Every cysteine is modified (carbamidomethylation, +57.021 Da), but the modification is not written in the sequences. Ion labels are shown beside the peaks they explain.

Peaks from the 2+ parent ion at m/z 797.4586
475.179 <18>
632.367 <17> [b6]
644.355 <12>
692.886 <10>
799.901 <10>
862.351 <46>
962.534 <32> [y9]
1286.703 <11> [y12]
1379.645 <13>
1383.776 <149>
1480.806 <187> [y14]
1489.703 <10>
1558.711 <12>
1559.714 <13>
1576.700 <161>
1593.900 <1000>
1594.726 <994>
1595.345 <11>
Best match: IPPPVQPPTAPVPQR
Confidence in the match: highly likely
PTMs: none
Calculated monoisotopic mass: 1592.9039 Da
Intensity explained: 9%
Organism: Periconia digitata

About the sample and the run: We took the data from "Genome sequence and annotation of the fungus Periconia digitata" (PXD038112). The material is from Periconia digitata. Sample details: strain: Y3 (CNCM I-4278); material: mycelium. Proteolysis was carried out with trypsin. Instrument | timsTOF Pro.